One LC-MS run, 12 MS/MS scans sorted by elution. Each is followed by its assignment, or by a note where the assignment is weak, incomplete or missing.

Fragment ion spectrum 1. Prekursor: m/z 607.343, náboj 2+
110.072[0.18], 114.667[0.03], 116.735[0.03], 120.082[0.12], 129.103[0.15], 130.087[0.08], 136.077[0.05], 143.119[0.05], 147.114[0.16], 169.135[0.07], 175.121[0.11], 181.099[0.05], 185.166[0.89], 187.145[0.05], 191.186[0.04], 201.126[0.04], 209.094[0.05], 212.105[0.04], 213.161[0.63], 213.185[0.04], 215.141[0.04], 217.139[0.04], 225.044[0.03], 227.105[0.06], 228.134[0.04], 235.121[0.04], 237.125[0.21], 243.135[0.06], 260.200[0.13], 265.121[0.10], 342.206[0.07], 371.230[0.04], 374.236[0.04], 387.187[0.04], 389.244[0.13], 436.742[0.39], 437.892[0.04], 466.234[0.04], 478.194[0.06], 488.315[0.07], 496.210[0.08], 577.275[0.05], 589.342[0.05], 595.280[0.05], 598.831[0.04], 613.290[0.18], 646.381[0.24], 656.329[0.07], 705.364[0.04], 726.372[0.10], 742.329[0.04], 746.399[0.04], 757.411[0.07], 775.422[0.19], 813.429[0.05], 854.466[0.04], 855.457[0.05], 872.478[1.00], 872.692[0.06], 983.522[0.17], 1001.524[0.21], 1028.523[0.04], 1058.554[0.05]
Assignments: {"y1-H2O": 129.103, "y1-NH3": 130.087, "y1": 147.114, "a2": 185.166, "internal TV": 201.126, "internal EP-H2O": 209.094, "b2": 213.161, "internal LE-CO": 215.141, "internal EP": 227.105, "internal LE": 243.135, "y2": 260.200, "b3": 342.206, "y3-H2O": 371.230, "y3": 389.244, "y8²⁺": 436.742, "y4": 488.315, "precursor-NH3²⁺": 598.831, "internal PEGTVE": 613.290, "y6": 646.381, "b7": 726.372, "y7-H2O": 757.411, "y7": 775.422, "y8-H2O": 854.466, "y8-NH3": 855.457, "y8": 872.478, "y9-H2O": 983.522, "y9": 1001.524}
Top candidate: VLEPEGTVEIK, probability 0.99
Bonds covered: 8 of 10
Specificity: one end was not made by the enzyme

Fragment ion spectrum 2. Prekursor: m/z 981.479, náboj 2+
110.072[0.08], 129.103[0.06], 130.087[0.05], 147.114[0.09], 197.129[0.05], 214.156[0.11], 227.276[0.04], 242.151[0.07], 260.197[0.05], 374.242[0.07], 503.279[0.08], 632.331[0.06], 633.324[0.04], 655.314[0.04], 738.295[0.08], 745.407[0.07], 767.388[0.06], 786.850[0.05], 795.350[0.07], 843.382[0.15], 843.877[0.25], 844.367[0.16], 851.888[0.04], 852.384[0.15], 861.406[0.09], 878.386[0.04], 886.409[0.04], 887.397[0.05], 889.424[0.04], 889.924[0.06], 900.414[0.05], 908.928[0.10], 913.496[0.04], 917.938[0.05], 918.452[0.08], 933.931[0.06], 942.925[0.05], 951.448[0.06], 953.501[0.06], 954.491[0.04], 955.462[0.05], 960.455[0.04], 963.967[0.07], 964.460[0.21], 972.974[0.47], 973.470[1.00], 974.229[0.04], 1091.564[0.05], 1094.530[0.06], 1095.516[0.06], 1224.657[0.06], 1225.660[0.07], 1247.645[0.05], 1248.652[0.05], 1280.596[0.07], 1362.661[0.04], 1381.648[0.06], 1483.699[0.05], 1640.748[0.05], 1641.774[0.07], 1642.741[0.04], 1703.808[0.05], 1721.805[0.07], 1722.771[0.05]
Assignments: {"immonium H": 110.072, "y1-H2O": 129.103, "y1-NH3": 130.087, "y1": 147.114, "a2": 214.156, "b2": 242.151, "y2": 260.197, "y3": 374.242, "y4": 503.279, "y5": 632.331, "b6": 738.295, "y6": 745.407, "b15-NH3²⁺": 843.382, "b15-NH3²⁺+i": 843.877, "b15²⁺": 851.888, "y15-NH3²⁺": 852.384, "y16-NH3²⁺": 908.928, "y8-H2O": 913.496, "precursor-NH3²⁺": 972.974, "precursor-NH3²⁺+i": 973.470, "y11": 1224.657, "y11+i": 1225.660}
Top candidate: QLTEEDGVHSVIEENIK with a sodium ion in place of a proton (+21.982 Da) (unlocalised), probability 0.90
Taxon: Homo sapiens

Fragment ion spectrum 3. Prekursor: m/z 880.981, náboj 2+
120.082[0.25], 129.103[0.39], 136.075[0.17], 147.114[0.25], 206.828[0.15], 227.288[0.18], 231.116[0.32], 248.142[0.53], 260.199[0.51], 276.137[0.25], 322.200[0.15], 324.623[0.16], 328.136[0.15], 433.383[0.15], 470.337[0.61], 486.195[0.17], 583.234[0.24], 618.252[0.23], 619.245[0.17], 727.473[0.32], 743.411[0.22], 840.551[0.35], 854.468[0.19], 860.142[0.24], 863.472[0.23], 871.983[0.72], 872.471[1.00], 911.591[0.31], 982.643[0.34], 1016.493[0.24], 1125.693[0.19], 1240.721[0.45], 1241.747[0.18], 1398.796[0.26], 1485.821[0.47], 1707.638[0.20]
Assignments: {"immonium F": 120.082, "y1-H2O": 129.103, "y1": 147.114, "a2": 248.142, "y2": 260.199, "b2": 276.137, "y4": 470.337, "b6-H2O": 618.252, "b6-NH3": 619.245, "y6": 727.473, "y14²⁺": 743.411, "y7": 840.551, "precursor-H2O²⁺": 871.983, "precursor-NH3²⁺": 872.471, "y8": 911.591, "y9": 982.643, "b10-H2O": 1016.493, "y10": 1125.693, "y11": 1240.721, "y13": 1398.796, "y14": 1485.821}
Top candidate: QFSSADE(+14.02)AALKEPIIK, probability 0.90
Bonds covered: 11 of 15
Taxon: Homo sapiens

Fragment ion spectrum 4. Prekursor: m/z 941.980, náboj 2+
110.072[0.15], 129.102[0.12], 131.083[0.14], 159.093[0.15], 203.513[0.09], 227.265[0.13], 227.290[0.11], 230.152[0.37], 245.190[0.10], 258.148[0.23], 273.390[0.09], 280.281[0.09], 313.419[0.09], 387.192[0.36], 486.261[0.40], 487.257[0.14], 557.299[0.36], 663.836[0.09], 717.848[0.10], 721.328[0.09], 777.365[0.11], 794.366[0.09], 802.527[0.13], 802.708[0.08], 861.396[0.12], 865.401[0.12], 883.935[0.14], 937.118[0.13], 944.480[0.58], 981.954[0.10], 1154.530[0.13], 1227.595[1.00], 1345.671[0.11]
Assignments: {"y1-H2O": 129.102, "a1": 131.083, "a2": 230.152, "b2": 258.148, "b3": 387.192, "b4": 486.261, "b5": 557.299, "y13²⁺": 663.836, "y9": 944.480, "y12": 1227.595}
Top candidate: (+57.02)-TVEVAVPADPANLDSEAK, probability 0.40; or anything else, probability 0.60

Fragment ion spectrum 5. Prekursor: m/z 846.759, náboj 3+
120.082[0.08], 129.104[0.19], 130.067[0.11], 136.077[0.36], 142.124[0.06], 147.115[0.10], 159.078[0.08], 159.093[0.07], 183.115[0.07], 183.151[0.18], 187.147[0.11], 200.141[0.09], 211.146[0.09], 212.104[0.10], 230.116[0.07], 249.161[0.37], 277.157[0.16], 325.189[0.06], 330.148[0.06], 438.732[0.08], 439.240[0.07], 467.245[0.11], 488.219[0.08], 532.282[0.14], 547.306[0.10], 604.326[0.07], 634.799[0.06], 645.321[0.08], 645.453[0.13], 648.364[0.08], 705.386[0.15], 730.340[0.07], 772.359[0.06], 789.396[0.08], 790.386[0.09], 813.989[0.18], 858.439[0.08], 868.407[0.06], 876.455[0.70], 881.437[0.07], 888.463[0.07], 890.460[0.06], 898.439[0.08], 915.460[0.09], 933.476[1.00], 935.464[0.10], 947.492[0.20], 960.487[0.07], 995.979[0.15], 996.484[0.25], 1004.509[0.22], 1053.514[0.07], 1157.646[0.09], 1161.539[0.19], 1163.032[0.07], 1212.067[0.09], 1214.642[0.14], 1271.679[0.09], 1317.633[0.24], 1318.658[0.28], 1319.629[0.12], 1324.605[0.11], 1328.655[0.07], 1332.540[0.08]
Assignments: {"y1-H2O": 129.104, "immonium Y": 136.077, "y1": 147.115, "internal GGP": 212.104, "a2": 249.161, "b2": 277.157, "internal GGPL": 325.189, "internal PMT": 330.148, "y8²⁺": 467.245, "internal PMTGT": 488.219, "b5-H2O": 532.282, "y4": 547.306, "y5": 604.326, "y6": 705.386, "y8-H2O": 915.460, "y8": 933.476, "y9": 1004.509, "y11": 1214.642, "y12": 1271.679, "b13": 1324.605}
Top candidate: YLSSVSSQETQGGPLAPMTGTIE(+57.02)K, probability 0.20; or YLSSVSSQE(+57.02)TQGGPLAPMTGTIEK, probability 0.15; or anything else, probability 0.65
The doubt is over which residue is modified.

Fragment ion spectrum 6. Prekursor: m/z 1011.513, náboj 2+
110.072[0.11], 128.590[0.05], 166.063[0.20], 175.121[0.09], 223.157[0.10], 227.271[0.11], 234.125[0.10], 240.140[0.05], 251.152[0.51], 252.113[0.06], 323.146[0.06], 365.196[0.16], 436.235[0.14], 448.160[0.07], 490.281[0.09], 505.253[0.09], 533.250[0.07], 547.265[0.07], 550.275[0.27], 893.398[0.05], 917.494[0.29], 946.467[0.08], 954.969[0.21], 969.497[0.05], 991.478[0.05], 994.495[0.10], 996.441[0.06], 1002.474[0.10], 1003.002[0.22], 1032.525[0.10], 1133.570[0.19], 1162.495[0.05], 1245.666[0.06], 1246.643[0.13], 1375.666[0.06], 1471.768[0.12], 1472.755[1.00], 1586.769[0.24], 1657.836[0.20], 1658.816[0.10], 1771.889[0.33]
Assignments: {"immonium H": 110.072, "y1": 175.121, "a2": 223.157, "b2": 251.152, "internal HN": 252.113, "internal HNA": 323.146, "b3": 365.196, "b4": 436.235, "y4": 490.281, "b5-NH3": 533.250, "b5": 550.275, "y8": 917.494, "y17-NH3²⁺": 946.467, "y17²⁺": 954.969, "precursor-NH3²⁺": 1003.002, "y9": 1032.525, "y10": 1133.570, "y11": 1246.643, "y13": 1472.755, "y14": 1586.769, "y15": 1657.836, "y16": 1771.889}
Top candidate: IHNANPELTDGQIQ(+0.98)AMLR, probability 0.55; or IHNANPELTDGQ(+0.98)IQAMLR, probability 0.45
The doubt is over which residue is modified.
Taxon: Homo sapiens

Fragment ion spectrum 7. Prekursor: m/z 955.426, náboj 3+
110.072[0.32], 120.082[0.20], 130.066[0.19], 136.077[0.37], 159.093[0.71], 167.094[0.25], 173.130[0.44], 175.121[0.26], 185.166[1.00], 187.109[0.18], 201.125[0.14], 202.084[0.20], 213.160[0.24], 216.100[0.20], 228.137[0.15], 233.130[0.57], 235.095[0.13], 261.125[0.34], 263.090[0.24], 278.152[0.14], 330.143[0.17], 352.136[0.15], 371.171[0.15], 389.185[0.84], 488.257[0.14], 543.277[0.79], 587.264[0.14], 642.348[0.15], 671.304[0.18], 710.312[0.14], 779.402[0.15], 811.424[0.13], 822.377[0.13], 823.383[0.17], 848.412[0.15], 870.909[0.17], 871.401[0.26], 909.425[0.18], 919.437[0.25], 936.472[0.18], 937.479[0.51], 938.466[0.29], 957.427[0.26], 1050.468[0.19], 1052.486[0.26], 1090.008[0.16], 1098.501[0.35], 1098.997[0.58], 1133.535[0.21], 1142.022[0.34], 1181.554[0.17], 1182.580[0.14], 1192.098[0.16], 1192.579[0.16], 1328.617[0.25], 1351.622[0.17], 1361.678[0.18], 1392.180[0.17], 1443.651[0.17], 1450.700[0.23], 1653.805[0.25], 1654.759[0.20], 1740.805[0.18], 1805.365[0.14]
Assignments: {"immonium H": 110.072, "immonium F": 120.082, "immonium Y": 136.077, "immonium W": 159.093, "y1": 175.121, "a2": 235.095, "b2": 263.090, "internal MYG": 352.136, "y4": 543.277, "y5": 642.348, "y6": 779.402, "y15²⁺": 870.909, "y16-H2O²⁺": 919.437, "y8": 937.479, "y9": 1052.486, "y19-NH3²⁺": 1090.008, "y19²⁺": 1098.501, "y19²⁺+i": 1098.997, "y20²⁺": 1142.022, "y10": 1181.554, "y11": 1328.617, "y12": 1443.651, "y14": 1653.805, "y15": 1740.805}
Top candidate: MMYGVSPWGDSPIDFEDSAHVPC(+71.04)PR, probability 0.70; or anything else, probability 0.30

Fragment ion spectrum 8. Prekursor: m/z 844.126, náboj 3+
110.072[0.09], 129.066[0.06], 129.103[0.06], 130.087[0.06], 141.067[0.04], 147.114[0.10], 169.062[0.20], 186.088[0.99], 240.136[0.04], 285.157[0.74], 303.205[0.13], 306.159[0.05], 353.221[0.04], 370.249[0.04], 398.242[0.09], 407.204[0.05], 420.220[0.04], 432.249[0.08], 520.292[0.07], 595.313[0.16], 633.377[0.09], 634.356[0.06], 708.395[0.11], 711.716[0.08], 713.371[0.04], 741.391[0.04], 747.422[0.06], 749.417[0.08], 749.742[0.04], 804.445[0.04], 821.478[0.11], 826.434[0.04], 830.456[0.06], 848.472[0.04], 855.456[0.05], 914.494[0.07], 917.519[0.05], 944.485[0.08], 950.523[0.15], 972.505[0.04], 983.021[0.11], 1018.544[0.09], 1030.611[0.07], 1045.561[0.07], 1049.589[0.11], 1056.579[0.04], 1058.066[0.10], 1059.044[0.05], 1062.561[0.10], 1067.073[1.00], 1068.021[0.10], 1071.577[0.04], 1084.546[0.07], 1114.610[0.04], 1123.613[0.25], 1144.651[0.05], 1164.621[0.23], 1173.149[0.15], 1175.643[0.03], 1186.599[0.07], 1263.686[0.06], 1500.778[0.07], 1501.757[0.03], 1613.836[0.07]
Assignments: no assignments
Top candidate: none found

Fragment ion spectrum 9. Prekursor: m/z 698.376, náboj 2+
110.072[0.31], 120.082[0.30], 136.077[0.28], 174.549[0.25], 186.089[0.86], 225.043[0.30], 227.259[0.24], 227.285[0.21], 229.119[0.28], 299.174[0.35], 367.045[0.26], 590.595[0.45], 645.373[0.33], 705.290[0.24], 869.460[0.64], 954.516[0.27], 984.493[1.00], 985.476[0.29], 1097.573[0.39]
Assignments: {"immonium H": 110.072, "b2": 186.089, "internal LD": 229.119, "b3": 299.174, "y6": 645.373, "y8": 869.460, "y9": 984.493, "y10": 1097.573}
Top candidate: ANILDSHAATLNR, probability 0.90
Bonds covered: 5 of 12
Taxon: Homo sapiens
Specificity: one end was not made by the enzyme

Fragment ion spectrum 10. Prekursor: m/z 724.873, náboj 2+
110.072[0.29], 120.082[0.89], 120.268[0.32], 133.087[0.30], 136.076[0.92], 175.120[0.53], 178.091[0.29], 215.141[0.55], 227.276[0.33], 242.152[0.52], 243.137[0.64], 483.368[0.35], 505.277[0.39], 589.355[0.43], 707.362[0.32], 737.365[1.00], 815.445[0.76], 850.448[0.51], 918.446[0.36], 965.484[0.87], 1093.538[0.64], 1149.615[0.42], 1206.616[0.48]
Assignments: {"y1": 175.120, "a2": 215.141, "internal LQ": 242.152, "b2": 243.137, "y5": 505.277, "y7": 737.365, "y8": 850.448, "y9": 965.484, "y10": 1093.538, "y11": 1206.616}
Top candidate: LELQDIMTSVSGR, probability 0.90
Bonds covered: 7 of 12
Taxon: Homo sapiens
Specificity: one end was not made by the enzyme

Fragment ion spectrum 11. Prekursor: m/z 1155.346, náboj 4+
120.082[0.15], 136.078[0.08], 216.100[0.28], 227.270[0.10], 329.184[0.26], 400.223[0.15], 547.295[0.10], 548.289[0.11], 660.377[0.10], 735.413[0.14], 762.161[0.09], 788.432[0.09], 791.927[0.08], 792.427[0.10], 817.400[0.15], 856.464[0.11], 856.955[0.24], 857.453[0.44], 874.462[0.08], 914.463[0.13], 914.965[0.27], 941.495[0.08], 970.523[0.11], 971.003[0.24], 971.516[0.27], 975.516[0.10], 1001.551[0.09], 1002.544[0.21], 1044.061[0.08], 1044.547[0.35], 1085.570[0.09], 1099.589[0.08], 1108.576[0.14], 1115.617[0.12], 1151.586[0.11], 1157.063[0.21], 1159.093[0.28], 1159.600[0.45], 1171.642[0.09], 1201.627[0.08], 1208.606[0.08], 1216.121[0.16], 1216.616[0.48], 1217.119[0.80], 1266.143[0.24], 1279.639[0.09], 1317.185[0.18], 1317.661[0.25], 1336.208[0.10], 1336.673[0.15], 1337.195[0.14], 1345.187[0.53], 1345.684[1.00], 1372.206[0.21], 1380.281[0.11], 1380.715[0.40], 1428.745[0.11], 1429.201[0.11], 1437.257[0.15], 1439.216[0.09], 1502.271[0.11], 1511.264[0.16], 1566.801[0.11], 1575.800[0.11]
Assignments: {"immonium F": 120.082, "b2": 216.100, "b3": 329.184, "b4": 400.223, "b5": 547.295, "b6": 660.377, "y12²⁺": 735.413, "b7": 788.432, "y13²⁺": 792.427, "y14²⁺": 856.955, "y14²⁺+i": 857.453, "y15²⁺": 914.463, "y15²⁺+i": 914.965, "y16²⁺": 971.003, "b9": 1001.551, "y17²⁺": 1044.547, "y18²⁺": 1108.576, "y19²⁺": 1159.093, "y19²⁺+i": 1159.600, "y20²⁺": 1216.616, "y20²⁺+i": 1217.119, "y21²⁺": 1266.143, "y23-NH3²⁺": 1336.673, "y23²⁺": 1345.187, "y23²⁺+i": 1345.684, "y24-NH3²⁺": 1372.206, "y24²⁺": 1380.715, "y25-NH3²⁺": 1428.745, "y25²⁺": 1437.257, "y26-NH3²⁺": 1502.271, "y13-NH3": 1566.801}
Top candidate: TNIAFLQNVLNNQQFLAGTVDTQFIDENPELFQ(+0.98)LRPAQNR, probability 0.35; or TNIAFLQNVLNNQQFLAGTVDTQFIDENPELFQLRPAQN(+0.98)R, probability 0.25; or TNIAFLQNVLNNQQFLAGTVDTQFIDENPELFQLRPAQ(+0.98)NR, probability 0.25; or anything else, probability 0.15
The doubt is over which residue is modified.

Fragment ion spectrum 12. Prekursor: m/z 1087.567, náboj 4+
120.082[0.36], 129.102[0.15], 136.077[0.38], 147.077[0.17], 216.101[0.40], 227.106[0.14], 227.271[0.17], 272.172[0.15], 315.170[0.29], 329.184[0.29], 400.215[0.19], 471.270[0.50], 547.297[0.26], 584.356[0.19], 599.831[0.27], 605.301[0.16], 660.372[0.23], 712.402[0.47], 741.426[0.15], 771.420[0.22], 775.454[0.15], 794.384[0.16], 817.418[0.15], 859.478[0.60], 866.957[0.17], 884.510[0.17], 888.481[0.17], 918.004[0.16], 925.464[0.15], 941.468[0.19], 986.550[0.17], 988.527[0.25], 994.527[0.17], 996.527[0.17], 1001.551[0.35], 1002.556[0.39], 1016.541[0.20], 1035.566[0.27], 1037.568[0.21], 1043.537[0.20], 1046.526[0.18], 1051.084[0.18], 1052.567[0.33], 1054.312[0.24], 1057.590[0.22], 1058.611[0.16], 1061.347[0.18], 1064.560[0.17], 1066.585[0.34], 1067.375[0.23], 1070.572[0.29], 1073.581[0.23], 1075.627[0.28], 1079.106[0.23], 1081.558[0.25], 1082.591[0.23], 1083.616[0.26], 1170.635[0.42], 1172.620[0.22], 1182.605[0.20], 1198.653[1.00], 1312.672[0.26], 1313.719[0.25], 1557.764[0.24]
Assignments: {"immonium F": 120.082, "y1": 147.077, "b2": 216.101, "y3": 315.170, "b3": 329.184, "b4": 400.215, "y4": 471.270, "b5": 547.297, "y5": 584.356, "y10²⁺": 599.831, "b6": 660.372, "y6": 712.402, "b7-NH3": 771.420, "y7": 859.478, "b9": 1001.551, "b9+i": 1002.556, "y9-H2O": 1083.616, "y10": 1198.653}
Top candidate: TNIAFLQNVLNNQQFLAGTVDTQFIDENPELFQLRPAQ, probability 0.90
Bonds covered: 13 of 37
Taxon: Homo sapiens
Specificity: one end was not made by the enzyme

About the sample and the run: Sample origin: Homo sapiens. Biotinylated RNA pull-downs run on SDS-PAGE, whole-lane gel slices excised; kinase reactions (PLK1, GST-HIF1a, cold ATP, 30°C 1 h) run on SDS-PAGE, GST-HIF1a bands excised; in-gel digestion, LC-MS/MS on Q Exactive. Sample details: material: RNA pull-down eluate; treatment: bait: biotinylated antisense HILPS RNA (control). For digestion, trypsin was used. Which instrument and fragmentation? Q Exactive and HCD.